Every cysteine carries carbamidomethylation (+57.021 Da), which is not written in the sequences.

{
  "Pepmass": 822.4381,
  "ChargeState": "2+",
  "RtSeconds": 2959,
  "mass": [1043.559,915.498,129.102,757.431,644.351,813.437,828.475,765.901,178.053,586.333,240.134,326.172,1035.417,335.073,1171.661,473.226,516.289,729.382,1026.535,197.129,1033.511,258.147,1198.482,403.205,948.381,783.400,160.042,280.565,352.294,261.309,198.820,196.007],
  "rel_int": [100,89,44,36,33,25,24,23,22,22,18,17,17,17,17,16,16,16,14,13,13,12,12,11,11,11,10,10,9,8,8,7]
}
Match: LTEEKQSAIQLNNR, very strong, 99%
PTMs: none | Precursor error: -1.3 ppm | Bonds covered: 9 of 13 | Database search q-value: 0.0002 | Neutral mass: 1642.862 Da | Residues the ladder does not order: T2-E4, N12-R14
Fragment ions:
b(2)-H2O: 197.13
internal EK-H2O: 240.13
internal EK: 258.15
b(3)-H2O: 326.17
y(3): 403.21
b(4): 473.23
y(4): 516.29
y(10)++: 586.33
y(5): 644.35
b(6): 729.38
y(6): 757.43
y(13)++: 765.90
precursor-H2O++: 813.44
y(7): 828.48
y(8): 915.50
y(9)-NH3: 1026.54
y(9): 1043.56
y(10): 1171.66

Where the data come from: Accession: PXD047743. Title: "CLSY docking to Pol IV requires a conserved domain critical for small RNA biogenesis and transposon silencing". Origin (species): Arabidopsis thaliana. Experimental condition: material: flowers, immunoprecipitated. Proteins were subjected to digestion with trypsin. These spectra were measured on Q Exactive.